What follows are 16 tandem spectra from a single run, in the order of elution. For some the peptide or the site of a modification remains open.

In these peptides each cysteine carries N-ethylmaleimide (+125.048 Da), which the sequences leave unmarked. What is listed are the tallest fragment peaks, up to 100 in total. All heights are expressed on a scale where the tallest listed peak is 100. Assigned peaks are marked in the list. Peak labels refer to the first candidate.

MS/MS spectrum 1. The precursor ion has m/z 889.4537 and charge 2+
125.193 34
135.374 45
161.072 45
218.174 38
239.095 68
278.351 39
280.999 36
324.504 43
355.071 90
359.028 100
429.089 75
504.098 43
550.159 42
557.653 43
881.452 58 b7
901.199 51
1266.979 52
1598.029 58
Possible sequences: {"RTHGKDWIYETPFK": "less likely"}

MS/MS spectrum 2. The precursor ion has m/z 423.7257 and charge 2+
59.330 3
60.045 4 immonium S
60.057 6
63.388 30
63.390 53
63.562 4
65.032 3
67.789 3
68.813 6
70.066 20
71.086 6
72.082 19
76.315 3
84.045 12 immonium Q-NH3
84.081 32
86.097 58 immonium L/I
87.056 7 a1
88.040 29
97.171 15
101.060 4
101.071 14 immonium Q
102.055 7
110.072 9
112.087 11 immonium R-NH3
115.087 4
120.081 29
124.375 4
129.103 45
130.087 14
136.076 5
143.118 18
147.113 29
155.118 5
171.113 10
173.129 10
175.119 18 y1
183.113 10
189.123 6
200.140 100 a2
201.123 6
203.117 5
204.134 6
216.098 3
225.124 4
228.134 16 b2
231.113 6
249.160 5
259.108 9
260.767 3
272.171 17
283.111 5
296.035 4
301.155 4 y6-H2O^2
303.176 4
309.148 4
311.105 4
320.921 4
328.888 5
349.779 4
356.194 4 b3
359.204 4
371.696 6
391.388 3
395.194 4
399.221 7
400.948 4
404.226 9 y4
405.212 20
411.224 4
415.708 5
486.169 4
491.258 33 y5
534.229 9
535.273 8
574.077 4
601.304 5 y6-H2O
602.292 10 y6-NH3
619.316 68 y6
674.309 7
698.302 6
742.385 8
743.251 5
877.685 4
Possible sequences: {"NIQSAASR": "about even"}

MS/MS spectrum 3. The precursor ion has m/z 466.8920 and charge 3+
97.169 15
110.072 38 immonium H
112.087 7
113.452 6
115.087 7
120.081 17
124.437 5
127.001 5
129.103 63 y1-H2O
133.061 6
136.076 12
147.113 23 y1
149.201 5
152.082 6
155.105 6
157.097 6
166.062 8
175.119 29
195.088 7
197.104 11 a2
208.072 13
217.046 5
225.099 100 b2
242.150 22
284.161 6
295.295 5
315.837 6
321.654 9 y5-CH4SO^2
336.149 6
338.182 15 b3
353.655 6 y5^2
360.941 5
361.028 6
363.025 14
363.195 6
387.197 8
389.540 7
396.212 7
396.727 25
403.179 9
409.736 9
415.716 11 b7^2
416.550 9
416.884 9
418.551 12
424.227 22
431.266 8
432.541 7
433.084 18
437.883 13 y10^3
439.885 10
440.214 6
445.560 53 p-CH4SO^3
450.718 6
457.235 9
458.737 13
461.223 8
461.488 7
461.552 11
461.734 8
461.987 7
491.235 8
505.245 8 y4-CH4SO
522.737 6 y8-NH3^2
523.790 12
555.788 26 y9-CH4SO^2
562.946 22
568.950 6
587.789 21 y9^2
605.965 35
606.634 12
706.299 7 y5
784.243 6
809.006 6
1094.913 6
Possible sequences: {"SHIQLNHM(+15.99)QM(+15.99)K": "more likely than not"}

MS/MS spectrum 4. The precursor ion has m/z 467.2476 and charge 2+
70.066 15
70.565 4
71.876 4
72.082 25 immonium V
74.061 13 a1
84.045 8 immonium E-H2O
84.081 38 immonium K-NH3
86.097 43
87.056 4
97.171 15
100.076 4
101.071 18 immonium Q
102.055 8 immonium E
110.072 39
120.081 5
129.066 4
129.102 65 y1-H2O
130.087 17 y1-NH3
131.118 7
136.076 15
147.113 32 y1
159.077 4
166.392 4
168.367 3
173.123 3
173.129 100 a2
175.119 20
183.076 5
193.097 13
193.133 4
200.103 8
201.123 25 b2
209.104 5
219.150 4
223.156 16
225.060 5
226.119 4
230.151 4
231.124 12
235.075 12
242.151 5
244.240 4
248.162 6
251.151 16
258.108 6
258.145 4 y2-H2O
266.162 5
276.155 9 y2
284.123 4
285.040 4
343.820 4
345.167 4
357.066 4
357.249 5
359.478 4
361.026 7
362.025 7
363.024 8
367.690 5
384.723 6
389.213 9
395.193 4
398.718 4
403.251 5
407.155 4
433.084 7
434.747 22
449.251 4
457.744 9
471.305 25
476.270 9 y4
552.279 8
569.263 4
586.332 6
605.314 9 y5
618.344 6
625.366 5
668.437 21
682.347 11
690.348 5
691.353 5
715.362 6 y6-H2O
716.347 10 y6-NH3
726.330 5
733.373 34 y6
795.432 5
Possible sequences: {"TVQETVEK": "highly likely"}

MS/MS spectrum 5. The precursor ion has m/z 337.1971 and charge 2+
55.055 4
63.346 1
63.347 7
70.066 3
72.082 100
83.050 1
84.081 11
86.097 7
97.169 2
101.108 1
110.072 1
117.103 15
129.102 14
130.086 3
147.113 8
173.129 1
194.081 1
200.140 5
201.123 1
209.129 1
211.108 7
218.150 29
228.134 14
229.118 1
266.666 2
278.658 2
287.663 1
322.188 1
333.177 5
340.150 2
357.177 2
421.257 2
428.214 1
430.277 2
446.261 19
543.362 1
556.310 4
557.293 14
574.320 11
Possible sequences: no reliable match

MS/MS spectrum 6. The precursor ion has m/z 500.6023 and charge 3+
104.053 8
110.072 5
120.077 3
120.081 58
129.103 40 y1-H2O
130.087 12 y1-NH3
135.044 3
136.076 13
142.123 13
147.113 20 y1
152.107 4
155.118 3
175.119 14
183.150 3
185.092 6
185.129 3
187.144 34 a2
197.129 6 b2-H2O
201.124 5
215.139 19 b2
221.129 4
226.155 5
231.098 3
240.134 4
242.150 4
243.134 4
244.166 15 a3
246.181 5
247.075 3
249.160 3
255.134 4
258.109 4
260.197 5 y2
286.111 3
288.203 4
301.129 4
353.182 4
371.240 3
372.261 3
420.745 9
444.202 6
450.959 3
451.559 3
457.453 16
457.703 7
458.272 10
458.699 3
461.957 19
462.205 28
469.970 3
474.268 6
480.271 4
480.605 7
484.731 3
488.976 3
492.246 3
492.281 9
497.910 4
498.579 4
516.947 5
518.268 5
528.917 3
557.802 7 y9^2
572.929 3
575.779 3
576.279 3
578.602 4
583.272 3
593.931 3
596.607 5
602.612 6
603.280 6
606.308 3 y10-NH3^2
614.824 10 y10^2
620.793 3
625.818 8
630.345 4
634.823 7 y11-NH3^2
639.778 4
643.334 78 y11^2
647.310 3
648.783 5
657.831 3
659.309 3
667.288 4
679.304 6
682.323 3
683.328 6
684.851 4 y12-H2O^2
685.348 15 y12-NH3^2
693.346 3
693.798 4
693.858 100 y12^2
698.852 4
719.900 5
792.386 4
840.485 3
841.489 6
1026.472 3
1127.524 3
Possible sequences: {"ITGNNNNLRENIK": "highly likely"}
From protein: Structural maintenance of chromosomes protein (glu, Q9U6I2)

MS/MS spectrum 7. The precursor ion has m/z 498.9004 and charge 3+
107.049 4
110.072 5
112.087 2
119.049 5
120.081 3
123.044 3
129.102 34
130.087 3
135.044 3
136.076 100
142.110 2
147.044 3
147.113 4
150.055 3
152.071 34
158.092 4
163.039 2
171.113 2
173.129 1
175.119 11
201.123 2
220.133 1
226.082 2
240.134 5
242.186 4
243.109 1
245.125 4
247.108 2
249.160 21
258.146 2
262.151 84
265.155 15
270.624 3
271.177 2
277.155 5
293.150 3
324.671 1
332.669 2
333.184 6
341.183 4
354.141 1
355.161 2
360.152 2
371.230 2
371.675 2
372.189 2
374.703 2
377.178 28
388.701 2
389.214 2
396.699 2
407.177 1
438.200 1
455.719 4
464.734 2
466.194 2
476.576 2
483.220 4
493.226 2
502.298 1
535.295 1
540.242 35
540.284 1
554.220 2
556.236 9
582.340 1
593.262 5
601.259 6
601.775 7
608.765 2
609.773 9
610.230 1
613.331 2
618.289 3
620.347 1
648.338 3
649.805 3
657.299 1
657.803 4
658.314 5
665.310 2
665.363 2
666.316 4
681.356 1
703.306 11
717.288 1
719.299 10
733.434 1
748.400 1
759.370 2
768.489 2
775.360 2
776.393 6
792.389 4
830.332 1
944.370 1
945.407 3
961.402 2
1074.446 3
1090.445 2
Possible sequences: unassigned

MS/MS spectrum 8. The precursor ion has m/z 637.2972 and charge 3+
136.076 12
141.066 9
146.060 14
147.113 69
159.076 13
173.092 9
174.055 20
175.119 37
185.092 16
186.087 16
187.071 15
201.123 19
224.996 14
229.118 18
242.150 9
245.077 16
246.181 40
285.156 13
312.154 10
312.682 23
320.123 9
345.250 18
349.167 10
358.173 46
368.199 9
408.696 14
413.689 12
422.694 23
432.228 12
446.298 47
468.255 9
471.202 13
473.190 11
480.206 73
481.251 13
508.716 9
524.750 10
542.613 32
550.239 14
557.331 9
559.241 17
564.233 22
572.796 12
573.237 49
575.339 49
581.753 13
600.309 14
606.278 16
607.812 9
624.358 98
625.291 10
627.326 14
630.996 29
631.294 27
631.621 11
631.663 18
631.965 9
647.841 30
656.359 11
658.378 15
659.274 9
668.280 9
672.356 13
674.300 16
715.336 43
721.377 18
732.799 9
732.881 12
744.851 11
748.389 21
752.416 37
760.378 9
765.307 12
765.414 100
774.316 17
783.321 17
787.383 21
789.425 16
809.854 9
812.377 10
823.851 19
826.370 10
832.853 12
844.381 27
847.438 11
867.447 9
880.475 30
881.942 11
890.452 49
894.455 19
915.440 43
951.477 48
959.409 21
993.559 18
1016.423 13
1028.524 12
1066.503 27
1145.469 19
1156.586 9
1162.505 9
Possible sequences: unidentified
Seems to contain ions of: KSDLDDLQLQQPSHKR, charge 3, m/z 636.67; its peaks: y1 = 175.119, y5 = 624.358, b6 = 674.300, y6 = 752.416, b7 = 787.383, y7 = 880.475, b8 = 915.440, y8 = 993.559, b9 = 1028.524, b10 = 1156.586

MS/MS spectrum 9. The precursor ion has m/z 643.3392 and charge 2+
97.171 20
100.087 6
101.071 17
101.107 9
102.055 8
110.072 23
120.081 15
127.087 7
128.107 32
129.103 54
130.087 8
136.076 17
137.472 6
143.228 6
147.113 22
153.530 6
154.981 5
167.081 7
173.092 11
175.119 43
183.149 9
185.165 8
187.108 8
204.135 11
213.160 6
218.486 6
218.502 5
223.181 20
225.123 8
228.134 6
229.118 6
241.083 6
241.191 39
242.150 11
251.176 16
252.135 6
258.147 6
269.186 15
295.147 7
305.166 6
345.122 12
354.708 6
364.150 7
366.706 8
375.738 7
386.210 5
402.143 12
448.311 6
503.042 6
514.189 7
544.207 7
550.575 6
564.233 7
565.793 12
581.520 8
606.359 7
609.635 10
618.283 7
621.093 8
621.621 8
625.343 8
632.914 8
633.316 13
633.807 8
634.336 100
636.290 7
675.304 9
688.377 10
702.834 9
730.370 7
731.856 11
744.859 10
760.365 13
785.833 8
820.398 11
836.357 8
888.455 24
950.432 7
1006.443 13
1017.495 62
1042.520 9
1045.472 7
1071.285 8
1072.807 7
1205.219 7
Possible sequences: no confident match

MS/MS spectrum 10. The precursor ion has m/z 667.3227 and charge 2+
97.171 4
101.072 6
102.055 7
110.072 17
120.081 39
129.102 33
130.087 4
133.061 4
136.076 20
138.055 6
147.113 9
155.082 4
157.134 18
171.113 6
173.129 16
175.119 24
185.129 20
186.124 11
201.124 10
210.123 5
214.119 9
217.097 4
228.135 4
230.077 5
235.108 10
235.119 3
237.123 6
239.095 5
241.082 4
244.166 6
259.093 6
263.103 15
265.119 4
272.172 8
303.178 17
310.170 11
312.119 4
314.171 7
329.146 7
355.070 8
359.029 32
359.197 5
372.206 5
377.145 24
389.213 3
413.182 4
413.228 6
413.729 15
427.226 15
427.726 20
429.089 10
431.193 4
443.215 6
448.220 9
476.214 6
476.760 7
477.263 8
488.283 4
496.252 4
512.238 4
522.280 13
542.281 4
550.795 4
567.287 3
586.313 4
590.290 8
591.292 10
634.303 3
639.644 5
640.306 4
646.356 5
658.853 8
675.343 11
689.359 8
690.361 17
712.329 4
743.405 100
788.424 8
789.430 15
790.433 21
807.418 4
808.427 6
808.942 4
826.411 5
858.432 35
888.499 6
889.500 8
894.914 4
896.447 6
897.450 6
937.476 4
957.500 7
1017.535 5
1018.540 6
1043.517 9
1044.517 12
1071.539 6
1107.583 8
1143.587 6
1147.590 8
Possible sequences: unassigned

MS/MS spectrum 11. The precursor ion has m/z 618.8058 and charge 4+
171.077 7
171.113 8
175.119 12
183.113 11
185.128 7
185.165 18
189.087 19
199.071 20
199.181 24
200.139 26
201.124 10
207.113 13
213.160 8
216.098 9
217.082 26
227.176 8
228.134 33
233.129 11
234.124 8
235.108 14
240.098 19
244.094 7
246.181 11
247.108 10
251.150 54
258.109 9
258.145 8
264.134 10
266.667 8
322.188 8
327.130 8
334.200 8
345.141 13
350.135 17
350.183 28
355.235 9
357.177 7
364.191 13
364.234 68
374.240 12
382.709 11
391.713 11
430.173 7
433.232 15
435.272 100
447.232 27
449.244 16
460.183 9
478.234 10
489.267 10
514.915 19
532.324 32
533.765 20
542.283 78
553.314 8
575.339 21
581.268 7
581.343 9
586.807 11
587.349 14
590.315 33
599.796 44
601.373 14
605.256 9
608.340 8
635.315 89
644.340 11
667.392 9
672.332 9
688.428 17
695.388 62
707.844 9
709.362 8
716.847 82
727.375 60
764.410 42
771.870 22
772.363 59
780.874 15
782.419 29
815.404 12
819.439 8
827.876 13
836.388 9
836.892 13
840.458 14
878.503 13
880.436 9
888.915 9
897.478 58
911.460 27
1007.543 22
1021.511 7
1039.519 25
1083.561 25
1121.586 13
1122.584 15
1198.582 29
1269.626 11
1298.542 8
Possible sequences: no reliable match

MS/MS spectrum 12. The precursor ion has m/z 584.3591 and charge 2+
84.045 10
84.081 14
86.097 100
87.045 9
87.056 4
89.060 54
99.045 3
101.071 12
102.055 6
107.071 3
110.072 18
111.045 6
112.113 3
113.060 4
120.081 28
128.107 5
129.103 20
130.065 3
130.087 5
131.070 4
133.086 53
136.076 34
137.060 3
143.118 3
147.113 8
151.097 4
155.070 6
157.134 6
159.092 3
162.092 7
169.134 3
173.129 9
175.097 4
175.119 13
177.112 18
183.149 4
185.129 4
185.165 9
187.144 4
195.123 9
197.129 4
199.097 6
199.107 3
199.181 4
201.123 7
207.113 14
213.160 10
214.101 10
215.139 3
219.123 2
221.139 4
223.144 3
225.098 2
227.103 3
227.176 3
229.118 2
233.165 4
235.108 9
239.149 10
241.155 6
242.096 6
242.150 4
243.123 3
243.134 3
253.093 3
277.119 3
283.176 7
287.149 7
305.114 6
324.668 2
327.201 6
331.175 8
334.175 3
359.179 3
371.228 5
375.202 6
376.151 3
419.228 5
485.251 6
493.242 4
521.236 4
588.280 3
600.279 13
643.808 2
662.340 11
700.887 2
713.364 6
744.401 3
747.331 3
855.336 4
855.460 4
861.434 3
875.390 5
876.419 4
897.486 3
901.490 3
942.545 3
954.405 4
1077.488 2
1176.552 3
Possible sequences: no reliable match

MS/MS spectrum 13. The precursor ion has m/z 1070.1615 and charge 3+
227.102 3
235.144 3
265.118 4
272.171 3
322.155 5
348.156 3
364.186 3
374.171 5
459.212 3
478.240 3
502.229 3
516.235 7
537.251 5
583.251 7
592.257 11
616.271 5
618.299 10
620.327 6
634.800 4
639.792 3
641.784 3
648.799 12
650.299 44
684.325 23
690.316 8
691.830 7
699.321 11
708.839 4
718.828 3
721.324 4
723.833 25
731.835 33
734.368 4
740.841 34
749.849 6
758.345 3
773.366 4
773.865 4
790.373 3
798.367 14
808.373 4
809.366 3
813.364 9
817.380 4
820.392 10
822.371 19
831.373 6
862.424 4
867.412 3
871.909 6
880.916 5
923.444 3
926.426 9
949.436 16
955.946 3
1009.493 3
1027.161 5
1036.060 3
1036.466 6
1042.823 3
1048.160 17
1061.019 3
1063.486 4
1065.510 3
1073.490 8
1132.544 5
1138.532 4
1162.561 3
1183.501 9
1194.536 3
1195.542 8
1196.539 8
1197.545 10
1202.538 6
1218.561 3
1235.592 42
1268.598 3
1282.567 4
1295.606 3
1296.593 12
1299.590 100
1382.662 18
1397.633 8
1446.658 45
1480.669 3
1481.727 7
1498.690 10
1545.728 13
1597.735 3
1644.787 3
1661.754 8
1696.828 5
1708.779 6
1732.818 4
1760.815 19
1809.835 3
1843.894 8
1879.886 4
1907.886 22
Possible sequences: unidentified
Seems to contain ions of: ASYRDQVESM(+15.99)LTTYVFPEFQNPAGHM(+15.99)R, charge 3, m/z 1069.49; its peaks: y2 = 322.155, y3 = 459.212, b4 = 478.240, y4 = 516.235, y6 = 684.325, b6 = 721.324, y7 = 798.367, b7 = 820.392, y8 = 926.426, b8 = 949.436, b9 = 1036.466, y9 = 1073.490, b10 = 1183.501, y10 = 1202.538, b11 = 1296.593, y11 = 1299.590, b12 = 1397.633, y12 = 1446.658, b13 = 1498.690, y13 = 1545.728, b14 = 1661.754, y14 = 1708.779, b15 = 1760.815, y15 = 1809.835, b16 = 1907.886

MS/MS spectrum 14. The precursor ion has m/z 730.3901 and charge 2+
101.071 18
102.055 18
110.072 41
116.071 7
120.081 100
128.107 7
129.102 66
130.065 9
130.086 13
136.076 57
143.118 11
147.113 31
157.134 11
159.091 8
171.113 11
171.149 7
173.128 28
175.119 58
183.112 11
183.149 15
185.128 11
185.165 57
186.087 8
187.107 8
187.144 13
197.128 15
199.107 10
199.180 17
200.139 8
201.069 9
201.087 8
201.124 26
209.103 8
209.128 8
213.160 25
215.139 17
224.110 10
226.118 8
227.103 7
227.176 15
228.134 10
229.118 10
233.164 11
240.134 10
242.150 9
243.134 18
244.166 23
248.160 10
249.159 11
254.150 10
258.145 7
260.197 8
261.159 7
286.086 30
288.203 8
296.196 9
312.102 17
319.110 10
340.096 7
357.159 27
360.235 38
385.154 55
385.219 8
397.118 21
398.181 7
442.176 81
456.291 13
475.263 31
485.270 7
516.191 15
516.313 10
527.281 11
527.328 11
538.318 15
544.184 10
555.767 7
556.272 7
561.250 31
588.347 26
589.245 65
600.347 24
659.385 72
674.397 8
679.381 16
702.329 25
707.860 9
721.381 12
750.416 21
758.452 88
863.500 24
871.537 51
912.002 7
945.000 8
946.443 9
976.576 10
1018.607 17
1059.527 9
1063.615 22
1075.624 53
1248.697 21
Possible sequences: no confident match
Seems to contain ions of: LVGQSIIAYLQQK, charge 2, m/z 730.93; its peaks: y1 = 147.113, b2 = 213.160, b5 = 485.270, y4 = 516.313, y5 = 679.381, y6 = 750.416, y7 = 863.500, y8 = 976.576, y9 = 1063.615, y11 = 1248.697

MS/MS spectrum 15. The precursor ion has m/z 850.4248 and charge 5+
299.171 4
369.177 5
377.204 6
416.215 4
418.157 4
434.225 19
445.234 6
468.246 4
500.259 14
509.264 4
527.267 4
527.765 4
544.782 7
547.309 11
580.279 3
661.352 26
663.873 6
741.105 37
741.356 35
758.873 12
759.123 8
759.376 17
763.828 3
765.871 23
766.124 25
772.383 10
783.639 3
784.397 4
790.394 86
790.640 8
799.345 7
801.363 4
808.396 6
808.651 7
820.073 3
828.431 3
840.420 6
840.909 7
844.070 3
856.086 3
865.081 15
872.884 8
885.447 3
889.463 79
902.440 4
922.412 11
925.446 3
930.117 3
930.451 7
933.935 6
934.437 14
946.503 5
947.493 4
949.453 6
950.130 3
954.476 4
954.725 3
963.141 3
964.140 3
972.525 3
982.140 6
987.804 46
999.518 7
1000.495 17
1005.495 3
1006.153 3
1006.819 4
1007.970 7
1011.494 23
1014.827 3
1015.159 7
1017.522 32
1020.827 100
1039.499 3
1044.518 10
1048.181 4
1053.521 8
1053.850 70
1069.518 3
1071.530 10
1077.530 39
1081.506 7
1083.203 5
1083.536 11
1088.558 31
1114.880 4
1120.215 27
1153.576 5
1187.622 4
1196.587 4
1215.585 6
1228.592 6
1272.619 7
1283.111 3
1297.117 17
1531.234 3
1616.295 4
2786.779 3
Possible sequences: no peptide assigned
Seems to contain ions of: SSNEVEDHRSEQQAFVKEELLHPVGDVVAQVENLGTEK, charge 5, m/z 850.22; its peaks: y3 = 377.204, b4 = 418.157, y4 = 434.225, y5 = 547.309, y6 = 661.352, y7 = 790.394, y8 = 889.463, y9 = 1017.522, y10 = 1088.558, y11 = 1187.622

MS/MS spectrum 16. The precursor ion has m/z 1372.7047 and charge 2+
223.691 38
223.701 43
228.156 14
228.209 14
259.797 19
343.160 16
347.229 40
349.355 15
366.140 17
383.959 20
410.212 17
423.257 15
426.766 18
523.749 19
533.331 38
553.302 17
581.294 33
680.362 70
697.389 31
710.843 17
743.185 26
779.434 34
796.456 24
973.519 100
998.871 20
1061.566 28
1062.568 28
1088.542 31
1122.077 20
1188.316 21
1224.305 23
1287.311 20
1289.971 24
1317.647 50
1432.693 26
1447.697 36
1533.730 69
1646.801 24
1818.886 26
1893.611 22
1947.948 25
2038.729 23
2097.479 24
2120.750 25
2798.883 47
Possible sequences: none found

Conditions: This sample is of Drosophila melanogaster origin. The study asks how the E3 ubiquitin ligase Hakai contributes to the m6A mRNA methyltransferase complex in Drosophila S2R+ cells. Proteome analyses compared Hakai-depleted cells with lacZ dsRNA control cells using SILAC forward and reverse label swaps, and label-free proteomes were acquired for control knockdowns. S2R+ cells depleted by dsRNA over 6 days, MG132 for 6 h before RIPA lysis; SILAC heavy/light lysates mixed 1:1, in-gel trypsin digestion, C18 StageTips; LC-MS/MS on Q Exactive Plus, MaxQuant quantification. The sample: strain: S2R+; material: cells; genotype: control knockdown (lacZ dsRNA). Proteins were digested with trypsin. Tandem mass spectra were obtained on Q Exactive Plus by means of HCD fragmentation.